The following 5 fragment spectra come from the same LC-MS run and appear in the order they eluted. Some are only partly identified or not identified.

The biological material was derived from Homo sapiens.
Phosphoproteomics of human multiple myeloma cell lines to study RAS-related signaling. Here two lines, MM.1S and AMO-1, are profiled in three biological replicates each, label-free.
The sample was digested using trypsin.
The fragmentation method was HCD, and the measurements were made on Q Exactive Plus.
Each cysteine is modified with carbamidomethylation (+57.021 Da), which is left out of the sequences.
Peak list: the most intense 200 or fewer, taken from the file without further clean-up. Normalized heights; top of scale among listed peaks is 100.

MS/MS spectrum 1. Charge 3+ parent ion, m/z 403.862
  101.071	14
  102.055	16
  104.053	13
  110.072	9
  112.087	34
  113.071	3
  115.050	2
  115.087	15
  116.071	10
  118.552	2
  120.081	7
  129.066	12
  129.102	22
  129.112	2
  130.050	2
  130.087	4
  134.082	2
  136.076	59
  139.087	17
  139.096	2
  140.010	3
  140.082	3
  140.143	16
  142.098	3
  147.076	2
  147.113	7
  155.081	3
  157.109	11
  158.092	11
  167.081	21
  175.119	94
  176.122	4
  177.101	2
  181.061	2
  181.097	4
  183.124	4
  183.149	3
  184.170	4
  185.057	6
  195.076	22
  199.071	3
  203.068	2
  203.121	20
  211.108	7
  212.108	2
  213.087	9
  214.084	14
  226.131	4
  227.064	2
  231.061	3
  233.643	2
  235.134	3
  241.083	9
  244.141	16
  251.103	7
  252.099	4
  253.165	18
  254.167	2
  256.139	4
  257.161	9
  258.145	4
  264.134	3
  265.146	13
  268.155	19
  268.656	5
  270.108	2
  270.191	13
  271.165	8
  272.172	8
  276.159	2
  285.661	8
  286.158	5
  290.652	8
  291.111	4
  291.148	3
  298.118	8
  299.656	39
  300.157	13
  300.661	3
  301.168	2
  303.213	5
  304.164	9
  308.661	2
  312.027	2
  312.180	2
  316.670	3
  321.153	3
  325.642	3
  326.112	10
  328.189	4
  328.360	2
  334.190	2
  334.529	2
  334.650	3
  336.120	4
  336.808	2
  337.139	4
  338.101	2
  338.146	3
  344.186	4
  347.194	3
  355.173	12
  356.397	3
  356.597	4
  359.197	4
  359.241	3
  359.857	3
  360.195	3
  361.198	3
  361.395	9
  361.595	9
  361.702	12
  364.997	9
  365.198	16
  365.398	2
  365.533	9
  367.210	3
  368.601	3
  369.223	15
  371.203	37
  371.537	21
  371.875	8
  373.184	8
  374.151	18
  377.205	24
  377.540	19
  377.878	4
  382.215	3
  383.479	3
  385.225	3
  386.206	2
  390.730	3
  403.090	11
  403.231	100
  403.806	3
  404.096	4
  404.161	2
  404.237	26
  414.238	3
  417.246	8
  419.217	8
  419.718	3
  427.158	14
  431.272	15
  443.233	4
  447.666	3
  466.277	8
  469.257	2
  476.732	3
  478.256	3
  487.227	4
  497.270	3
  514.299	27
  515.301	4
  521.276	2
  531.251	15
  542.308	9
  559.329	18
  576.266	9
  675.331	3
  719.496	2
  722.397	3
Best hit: ERSRS[Phospho]PIER
ID confidence: strong, 95%
Explained intensity: 25%
Protein match: Transcription cofactor vestigial-like protein 4 (VGLL4, Q14135)
Taxon: Homo sapiens
Peak annotations: 175.119 -> y1, 299.656 -> b5-H3PO4(2+), 371.203 -> prec-H3PO4(3+), 112.087 -> imm R-NH3, 514.299 -> y4, 371.537 -> prec-H3PO4(3+) isotope, 102.055 -> a1, 300.157 -> b5-H3PO4(2+) isotope, 265.146 -> b4(2+), 355.173 -> b3-H2O, 157.109 -> y1-H2O, 158.092 -> y1-NH3, 304.164 -> y2, 373.184 -> b3, 417.246 -> y3, 256.139 -> b4-H2O(2+), 515.301 -> y4 isotope, 176.122 -> y1 isotope, 497.270 -> y4-NH3, 300.661 -> b5-H3PO4(2+) 2nd isotope

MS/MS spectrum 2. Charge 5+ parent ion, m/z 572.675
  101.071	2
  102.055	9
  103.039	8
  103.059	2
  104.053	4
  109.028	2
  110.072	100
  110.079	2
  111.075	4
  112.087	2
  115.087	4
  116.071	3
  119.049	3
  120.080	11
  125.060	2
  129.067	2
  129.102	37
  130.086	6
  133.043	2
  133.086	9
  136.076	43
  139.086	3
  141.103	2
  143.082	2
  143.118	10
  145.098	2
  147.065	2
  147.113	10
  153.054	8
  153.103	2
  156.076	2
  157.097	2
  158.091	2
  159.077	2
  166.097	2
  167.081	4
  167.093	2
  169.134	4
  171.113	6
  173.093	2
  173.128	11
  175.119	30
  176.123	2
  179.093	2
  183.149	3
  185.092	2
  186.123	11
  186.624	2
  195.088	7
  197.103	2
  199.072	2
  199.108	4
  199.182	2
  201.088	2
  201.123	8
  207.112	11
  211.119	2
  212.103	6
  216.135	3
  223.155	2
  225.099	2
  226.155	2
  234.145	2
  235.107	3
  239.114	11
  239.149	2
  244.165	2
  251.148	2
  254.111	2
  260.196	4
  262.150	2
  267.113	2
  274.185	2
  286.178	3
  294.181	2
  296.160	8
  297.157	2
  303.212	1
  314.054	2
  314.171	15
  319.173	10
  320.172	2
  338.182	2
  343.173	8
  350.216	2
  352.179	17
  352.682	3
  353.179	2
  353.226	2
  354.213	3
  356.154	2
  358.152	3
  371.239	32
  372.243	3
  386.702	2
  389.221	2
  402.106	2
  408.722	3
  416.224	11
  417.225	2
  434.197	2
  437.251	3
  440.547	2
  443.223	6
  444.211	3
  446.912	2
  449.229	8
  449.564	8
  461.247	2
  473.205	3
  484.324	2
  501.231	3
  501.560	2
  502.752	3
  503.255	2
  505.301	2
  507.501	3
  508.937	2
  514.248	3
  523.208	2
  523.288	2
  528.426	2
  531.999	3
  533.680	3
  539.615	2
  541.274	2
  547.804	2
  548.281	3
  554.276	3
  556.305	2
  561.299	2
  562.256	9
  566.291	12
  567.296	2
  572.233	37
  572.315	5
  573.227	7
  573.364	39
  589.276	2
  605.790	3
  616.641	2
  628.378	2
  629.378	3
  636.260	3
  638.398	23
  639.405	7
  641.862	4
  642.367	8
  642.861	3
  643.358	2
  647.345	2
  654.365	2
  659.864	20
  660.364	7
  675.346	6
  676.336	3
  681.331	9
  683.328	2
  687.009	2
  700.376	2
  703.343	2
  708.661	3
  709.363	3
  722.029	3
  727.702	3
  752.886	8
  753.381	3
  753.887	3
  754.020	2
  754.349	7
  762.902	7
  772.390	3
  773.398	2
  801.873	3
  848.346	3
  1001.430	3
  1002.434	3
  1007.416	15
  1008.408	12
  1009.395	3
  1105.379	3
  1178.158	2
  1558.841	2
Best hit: HTVVEHLVSHHS[Phospho]PQRTES[Phospho]PGIPVR
ID confidence: weak, 60%
Could also be: HTVVEHLVS[Phospho]HHSPQRTES[Phospho]PGIPVR (very weak, 20%); HTVVEHLVSHHS[Phospho]PQRT[Phospho]ESPGIPVR (very weak, 5%)
The site of the modification is ambiguous.
Protein match: Zinc finger protein 362 (ZNF362, Q5T0B9)
Taxon: Homo sapiens
Peak annotations (first sequence): 110.072 -> imm H, 371.239 -> y3, 175.119 -> y1, 638.398 -> y6, 659.864 -> y12-H3PO4(2+), 352.179 -> b6(2+), 566.291 -> b5, 239.114 -> b2, 186.123 -> y3(2+), 102.055 -> imm E, 343.173 -> b6-H2O(2+), 660.364 -> y12-H3PO4(2+) isotope, 639.405 -> y6 isotope, 111.075 -> imm H isotope, 548.281 -> b5-H2O, 372.243 -> y3 isotope, 437.251 -> b4, 354.213 -> y3-NH3, 408.722 -> b7(2+), 352.682 -> b6(2+) isotope, 703.343 -> b6, 567.296 -> b5 isotope, 320.172 -> b3-H2O, 338.182 -> b3, 484.324 -> y4, 158.091 -> y1-NH3, 101.071 -> imm Q, 561.299 -> b10-H2O(2+), 274.185 -> y2, 176.123 -> y1 isotope, 112.087 -> imm R-NH3, 211.119 -> a2, 186.624 -> y3(2+) isotope, 350.216 -> int(HLV), 103.059 -> imm E isotope

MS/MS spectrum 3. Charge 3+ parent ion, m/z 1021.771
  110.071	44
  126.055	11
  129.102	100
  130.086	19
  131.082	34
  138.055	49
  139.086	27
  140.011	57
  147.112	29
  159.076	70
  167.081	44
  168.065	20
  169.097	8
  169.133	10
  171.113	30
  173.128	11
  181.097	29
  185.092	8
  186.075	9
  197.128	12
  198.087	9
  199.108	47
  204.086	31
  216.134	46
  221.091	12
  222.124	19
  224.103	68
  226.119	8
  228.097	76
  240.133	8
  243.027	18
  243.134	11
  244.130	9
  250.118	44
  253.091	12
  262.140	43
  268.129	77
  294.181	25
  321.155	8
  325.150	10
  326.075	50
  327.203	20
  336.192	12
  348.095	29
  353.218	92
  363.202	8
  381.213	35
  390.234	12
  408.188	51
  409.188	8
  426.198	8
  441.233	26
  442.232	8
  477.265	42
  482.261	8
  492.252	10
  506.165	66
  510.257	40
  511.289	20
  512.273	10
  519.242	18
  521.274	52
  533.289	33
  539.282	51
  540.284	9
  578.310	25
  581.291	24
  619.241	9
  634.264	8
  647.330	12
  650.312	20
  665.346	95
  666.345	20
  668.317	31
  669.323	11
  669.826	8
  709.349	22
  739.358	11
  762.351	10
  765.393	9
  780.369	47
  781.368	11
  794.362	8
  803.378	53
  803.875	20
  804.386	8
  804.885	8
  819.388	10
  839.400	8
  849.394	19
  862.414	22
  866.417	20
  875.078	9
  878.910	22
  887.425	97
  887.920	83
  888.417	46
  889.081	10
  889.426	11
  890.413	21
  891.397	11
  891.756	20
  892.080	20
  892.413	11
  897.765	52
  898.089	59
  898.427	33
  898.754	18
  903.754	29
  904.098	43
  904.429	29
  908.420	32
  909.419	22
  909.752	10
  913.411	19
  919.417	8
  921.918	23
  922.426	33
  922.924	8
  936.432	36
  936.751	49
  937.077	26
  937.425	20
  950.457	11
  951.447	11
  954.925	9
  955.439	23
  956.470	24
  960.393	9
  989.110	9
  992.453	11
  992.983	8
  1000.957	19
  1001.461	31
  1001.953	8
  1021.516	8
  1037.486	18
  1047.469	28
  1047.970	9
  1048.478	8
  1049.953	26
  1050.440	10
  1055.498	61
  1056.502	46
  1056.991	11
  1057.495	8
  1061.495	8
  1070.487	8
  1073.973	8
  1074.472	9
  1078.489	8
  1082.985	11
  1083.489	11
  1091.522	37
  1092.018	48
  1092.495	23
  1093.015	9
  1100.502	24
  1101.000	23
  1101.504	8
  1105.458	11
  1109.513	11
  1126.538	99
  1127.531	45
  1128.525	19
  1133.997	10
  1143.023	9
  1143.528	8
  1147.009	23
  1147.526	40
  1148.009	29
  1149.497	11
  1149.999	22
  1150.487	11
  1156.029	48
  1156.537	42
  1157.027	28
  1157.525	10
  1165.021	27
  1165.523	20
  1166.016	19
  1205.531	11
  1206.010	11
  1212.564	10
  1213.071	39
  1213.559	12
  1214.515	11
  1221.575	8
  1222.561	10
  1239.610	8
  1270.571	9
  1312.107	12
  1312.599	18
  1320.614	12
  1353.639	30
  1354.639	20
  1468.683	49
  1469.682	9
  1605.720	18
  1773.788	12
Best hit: SAS[Phospho]PTIEAQGTS[Phospho]PAHDNIAFQDSTSKDK
ID confidence: strong, 90%
Could also be: SAS[Phospho]PTIEAQGT[Phospho]SPAHDNIAFQDSTSKDK (very weak, 5%)
The site of the modification is ambiguous.
Explained intensity: 49%
Protein match: Inositol 1,4,5-triphosphate receptor associated 2 (IRAG2, Q12912)
Taxon: Homo sapiens
Peak annotations (first sequence): 129.102 -> y1-H2O, 1126.538 -> y10, 887.425 -> y16(2+), 665.346 -> y6, 887.920 -> y16(2+) isotope, 228.097 -> b3-H3PO4, 159.076 -> b2, 506.165 -> b5-H2O, 1055.498 -> y9, 803.378 -> y14(2+), 539.282 -> b6-H3PO4, 326.075 -> b3, 1468.683 -> y13, 199.108 -> int(PT), 780.369 -> y7, 216.134 -> int(SK), 888.417 -> y16(2+) 2nd isotope, 1056.502 -> y9 isotope, 110.071 -> imm H, 262.140 -> y2, 477.265 -> y4, 131.082 -> a2, 922.426 -> y17-H3PO4(2+) isotope, 908.420 -> y8, 1001.461 -> y19-H3PO4(2+) isotope, 668.317 -> b7-H3PO4, 171.113 -> int(PT-CO), 1353.639 -> y12, 181.097 -> int(PT-H2O), 147.112 -> y1, 1165.021 -> y22-H3PO4(2+), 441.233 -> int(PTIE), 1049.953 -> y19(2+), 578.310 -> y5, 1100.502 -> y21-H3PO4(2+), 1101.000 -> y21-H3PO4(2+) isotope, 921.918 -> y17-H3PO4(2+), 1149.999 -> y21(2+) isotope, 909.419 -> y8 isotope, 878.910 -> y16-NH3(2+), 890.413 -> y8-H2O, 666.345 -> y6 isotope, 803.875 -> y14(2+) isotope, 1354.639 -> y12 isotope, 1165.523 -> y22-H3PO4(2+) isotope, 130.086 -> y1-NH3, 1166.016 -> y22-H3PO4(2+) 2nd isotope, 1000.957 -> y19-H3PO4(2+), 913.411 -> y25(3+), 519.242 -> y9-H2O(2+), 1605.720 -> y14, 1312.599 -> y24-H2O(2+) isotope, 1037.486 -> y9-H2O, 1312.107 -> y24-H2O(2+), 253.091 -> int(HD), 647.330 -> y6-H2O, 390.234 -> y3, 1320.614 -> y25-H3PO4(2+), 1149.497 -> y21(2+), 1109.513 -> y10-NH3, 739.358 -> b8-H3PO4, 1205.531 -> y22-NH3(2+), 243.134 -> int(IE), 781.368 -> y7 isotope, 891.397 -> y8-NH3, 1105.458 -> b11-H2O, 669.323 -> b7-H3PO4 isotope, 512.273 -> int(PTIEA), 325.150 -> b4-H3PO4, 762.351 -> y7-H2O, 1270.571 -> y23(2+), 619.241 -> b6-H2O, 540.284 -> b6-H3PO4 isotope, 244.130 -> y2-H2O, 989.110 -> prec-H3PO4(3+), 1469.682 -> y13 isotope, 960.393 -> b18-H2O(2+), 1221.575 -> y23-H3PO4(2+), 922.924 -> y17-H3PO4(2+) 2nd isotope, 1239.610 -> y11, 794.362 -> y14-H2O(2+), 442.232 -> int(IEAQ), 169.097 -> int(PA), 1101.504 -> y21-H3PO4(2+) 2nd isotope, 426.198 -> b5-H3PO4

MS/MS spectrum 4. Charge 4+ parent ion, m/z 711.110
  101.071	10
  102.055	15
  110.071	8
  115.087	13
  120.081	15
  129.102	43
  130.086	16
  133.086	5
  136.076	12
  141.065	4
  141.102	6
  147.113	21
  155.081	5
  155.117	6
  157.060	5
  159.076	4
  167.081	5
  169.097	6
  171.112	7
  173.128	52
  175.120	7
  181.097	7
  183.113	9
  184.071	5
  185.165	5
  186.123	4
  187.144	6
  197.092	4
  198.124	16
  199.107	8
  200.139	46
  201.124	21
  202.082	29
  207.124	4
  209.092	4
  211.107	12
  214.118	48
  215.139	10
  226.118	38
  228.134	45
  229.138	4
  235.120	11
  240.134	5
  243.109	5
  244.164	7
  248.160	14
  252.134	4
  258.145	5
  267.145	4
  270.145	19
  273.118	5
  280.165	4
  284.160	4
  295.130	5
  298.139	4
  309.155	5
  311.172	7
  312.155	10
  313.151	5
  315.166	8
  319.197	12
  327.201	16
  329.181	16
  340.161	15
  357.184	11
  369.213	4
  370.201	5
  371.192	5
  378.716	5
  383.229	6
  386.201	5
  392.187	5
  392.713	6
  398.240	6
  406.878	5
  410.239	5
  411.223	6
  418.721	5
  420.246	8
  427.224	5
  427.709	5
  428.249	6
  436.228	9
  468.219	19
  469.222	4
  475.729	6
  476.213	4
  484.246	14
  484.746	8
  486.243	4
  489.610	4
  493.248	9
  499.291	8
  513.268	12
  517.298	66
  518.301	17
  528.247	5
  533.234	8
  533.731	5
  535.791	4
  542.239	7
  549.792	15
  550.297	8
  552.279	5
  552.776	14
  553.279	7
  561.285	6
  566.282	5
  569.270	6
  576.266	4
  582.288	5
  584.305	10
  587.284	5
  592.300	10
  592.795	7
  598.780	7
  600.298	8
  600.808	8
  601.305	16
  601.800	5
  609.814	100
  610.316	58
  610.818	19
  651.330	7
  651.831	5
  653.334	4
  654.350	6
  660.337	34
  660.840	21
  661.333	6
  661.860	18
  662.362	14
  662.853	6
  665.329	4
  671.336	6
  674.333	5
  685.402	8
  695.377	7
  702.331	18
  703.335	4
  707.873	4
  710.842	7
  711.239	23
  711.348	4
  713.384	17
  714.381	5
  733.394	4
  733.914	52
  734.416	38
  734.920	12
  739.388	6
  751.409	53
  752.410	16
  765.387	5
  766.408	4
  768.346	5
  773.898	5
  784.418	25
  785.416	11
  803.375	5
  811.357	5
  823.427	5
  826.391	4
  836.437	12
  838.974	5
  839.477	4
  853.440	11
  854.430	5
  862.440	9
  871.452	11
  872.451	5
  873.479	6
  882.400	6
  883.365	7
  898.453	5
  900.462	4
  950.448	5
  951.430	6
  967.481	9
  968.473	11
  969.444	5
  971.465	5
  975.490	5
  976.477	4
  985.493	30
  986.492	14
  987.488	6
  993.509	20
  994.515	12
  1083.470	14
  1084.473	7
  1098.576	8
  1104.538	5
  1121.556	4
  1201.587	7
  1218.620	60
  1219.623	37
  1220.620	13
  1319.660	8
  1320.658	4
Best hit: SIS[Phospho]KDSLASNIVNLTPQNQPHPTATK
ID confidence: weak, 55%
Could also be: SISKDS[Phospho]LASNIVNLTPQNQPHPTATK (very weak, 30%); S[Phospho]ISKDSLASNIVNLTPQNQPHPTATK (very weak, 15%)
The site of the modification is ambiguous.
Protein match: Calmodulin-regulated spectrin-associated protein 1 (CAMSAP1, Q5T5Y3)
Taxon: Homo sapiens
Peak annotations (first sequence): 609.814 -> y11(2+), 517.298 -> y5, 1218.620 -> y11, 610.316 -> y11(2+) isotope, 751.409 -> y7, 173.128 -> a2, 214.118 -> int(VN), 200.139 -> int(NI-CO), 228.134 -> int(NI), 129.102 -> y1-H2O, 226.118 -> int(PQ), 1219.623 -> y11 isotope, 660.337 -> y12(2+), 985.493 -> b10-H3PO4, 202.082 -> int(SN), 784.418 -> b8-H3PO4, 660.840 -> y12(2+) isotope, 201.124 -> b2, 147.113 -> y1, 993.509 -> y9, 270.145 -> b3-H3PO4, 468.219 -> int(PQNQ), 610.818 -> y11(2+) 2nd isotope, 702.331 -> int(PQNQPH), 518.301 -> y5 isotope, 713.384 -> b7-H3PO4, 752.410 -> y7 isotope, 327.201 -> int(NIV), 198.124 -> int(PQ-CO), 130.086 -> y1-NH3, 601.305 -> y11-NH3(2+), 329.181 -> int(NLT), 549.792 -> b11-H3PO4(2+), 340.161 -> int(PQN), 552.776 -> y10-NH3(2+), 1083.470 -> b10, 986.492 -> b10-H3PO4 isotope, 248.160 -> y2, 1220.620 -> y11 2nd isotope, 994.515 -> y9 isotope, 319.197 -> y3, 513.268 -> b5-H3PO4, 785.416 -> b8-H3PO4 isotope, 871.452 -> b9-H3PO4, 235.120 -> int(PH), 215.139 -> int(LT), 101.071 -> imm Q, 183.113 -> b2-H2O, 493.248 -> b10-H3PO4(2+), 862.440 -> y8-NH3, 436.228 -> b9-H3PO4(2+), 533.234 -> b10-H2O(2+), 199.107 -> int(TP), 550.297 -> b11-H3PO4(2+) isotope, 1098.576 -> b11-H3PO4, 1319.660 -> y12, 110.071 -> imm H, 420.246 -> y4, 600.298 -> b6-H3PO4, 499.291 -> y5-H2O, 315.166 -> int(SNI), 600.808 -> y11-H2O(2+), 553.279 -> y10-NH3(2+) isotope, 181.097 -> int(TP-H2O), 171.112 -> int(TP-CO), 598.780 -> b11(2+), 1084.473 -> b10 isotope, 542.239 -> b10(2+), 311.172 -> int(NLT-H2O), 1201.587 -> y11-NH3, 651.330 -> y12-H2O(2+), 187.144 -> int(LT-CO), 654.350 -> y6, 987.488 -> b10-H3PO4 2nd isotope, 428.249 -> int(VNLT), 392.713 -> b8-H3PO4(2+), 398.240 -> b4-H3PO4, 561.285 -> y10(2+), 882.400 -> b8, 273.118 -> int(ASN), 552.279 -> y10-H2O(2+), 386.201 -> int(LASN), 243.109 -> int(QN), 1104.538 -> y10-NH3, 811.357 -> b7, 773.898 -> y14(2+), 714.381 -> b7-H3PO4 isotope, 651.831 -> y12-H2O(2+) isotope, 872.451 -> b9-H3PO4 isotope, 371.192 -> int(PTAT), 975.490 -> y9-H2O, 406.878 -> y11(3+), 184.071 -> int(SN-H2O), 765.387 -> y14-NH3(2+), 703.335 -> int(PQNQPH) isotope, 1320.658 -> y12 isotope, 186.123 -> int(VN-CO), 476.213 -> b9-H2O(2+), 159.076 -> int(AS), 469.222 -> int(PQNQ) isotope, 976.477 -> y9-NH3, 733.394 -> y7-H2O, 141.065 -> int(AS-H2O), 707.873 -> y13-H2O(2+), 207.124 -> int(PH-CO), 229.138 -> int(NI) isotope

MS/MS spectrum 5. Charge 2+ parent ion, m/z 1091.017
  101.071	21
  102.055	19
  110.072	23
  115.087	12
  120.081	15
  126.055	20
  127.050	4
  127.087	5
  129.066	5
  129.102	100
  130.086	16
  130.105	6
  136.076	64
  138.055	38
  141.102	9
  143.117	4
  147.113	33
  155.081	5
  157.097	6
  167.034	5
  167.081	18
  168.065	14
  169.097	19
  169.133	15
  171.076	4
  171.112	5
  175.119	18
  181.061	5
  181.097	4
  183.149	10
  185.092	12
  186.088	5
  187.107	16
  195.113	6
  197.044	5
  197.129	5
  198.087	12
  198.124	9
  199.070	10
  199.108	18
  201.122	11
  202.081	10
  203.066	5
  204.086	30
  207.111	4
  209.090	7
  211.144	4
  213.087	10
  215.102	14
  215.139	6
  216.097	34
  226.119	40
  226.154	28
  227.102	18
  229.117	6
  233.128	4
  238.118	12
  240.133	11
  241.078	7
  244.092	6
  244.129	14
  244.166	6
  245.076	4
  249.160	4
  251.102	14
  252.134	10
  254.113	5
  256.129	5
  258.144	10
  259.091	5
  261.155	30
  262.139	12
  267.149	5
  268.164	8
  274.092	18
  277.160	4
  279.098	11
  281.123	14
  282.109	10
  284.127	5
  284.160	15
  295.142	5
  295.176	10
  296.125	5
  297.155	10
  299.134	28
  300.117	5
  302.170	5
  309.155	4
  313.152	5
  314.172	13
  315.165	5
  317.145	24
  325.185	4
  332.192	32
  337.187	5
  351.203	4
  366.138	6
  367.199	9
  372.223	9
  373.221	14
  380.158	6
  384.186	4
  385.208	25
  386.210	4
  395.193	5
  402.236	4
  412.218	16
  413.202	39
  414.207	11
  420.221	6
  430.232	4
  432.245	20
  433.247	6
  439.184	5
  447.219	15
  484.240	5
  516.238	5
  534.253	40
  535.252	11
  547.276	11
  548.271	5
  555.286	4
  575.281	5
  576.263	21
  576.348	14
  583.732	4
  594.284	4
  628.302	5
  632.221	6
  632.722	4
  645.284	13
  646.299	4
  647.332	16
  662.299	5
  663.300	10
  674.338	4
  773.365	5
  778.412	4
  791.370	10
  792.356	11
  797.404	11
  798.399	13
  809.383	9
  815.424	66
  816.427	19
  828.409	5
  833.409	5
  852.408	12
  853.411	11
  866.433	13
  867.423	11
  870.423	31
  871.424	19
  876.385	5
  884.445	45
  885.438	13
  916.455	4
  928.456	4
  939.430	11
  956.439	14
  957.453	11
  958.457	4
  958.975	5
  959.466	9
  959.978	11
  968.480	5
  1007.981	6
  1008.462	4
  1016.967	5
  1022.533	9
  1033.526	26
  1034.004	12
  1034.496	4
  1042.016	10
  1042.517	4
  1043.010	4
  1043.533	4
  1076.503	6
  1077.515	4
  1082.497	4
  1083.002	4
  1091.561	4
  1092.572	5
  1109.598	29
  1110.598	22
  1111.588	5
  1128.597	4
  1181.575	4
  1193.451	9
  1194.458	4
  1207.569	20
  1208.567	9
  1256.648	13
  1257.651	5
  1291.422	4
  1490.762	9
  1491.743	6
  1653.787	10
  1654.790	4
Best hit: QSTLYSFFPKS[Phospho]PALSDANK
ID confidence: very strong, 99%
Explained intensity: 45%
Protein match: DNA mismatch repair protein Msh6 (MSH6, P52701)
Taxon: Homo sapiens
Peak annotations: 129.102 -> y1-H2O, 815.424 -> y8, 136.076 -> imm Y, 884.445 -> y9-H3PO4, 534.253 -> y5, 413.202 -> b4-NH3, 216.097 -> b2, 147.113 -> y1, 332.192 -> y3, 261.155 -> y2, 1109.598 -> y11-H3PO4, 299.134 -> b3-H2O, 226.154 -> int(PK), 317.145 -> b3, 1110.598 -> y11-H3PO4 isotope, 576.263 -> b5-NH3, 101.071 -> a1, 1207.569 -> y11, 816.427 -> y8 isotope, 169.097 -> int(PA), 647.332 -> y6, 412.218 -> b4-H2O, 130.086 -> y1-NH3, 120.081 -> imm F, 284.160 -> int(STL-H2O), 447.219 -> y4, 244.129 -> y2-NH3, 373.221 -> int(FPK), 251.102 -> int(YS), 798.399 -> y8-NH3, 198.087 -> b2-H2O, 201.122 -> int(LS), 535.252 -> y5 isotope, 414.207 -> b4-NH3 isotope, 663.300 -> b6-NH3, 199.070 -> b2-NH3, 1208.567 -> y11 isotope, 141.102 -> int(PA-CO), 809.383 -> b7-H2O, 1490.762 -> y14-H3PO4, 215.139 -> int(TL), 130.105 -> y1-H2O isotope, 516.238 -> y5-H2O, 203.066 -> int(SD), 300.117 -> b3-NH3, 295.142 -> int(FF), 575.281 -> b5-H2O, 302.170 -> int(STL), 267.149 -> int(FF-CO), 315.165 -> y3-NH3, 197.129 -> int(TL-H2O), 186.088 -> int(AN), 484.240 -> int(PALSD), 1083.002 -> prec-NH3(2+) isotope, 402.236 -> a4, 1082.497 -> prec-NH3(2+), 430.232 -> b4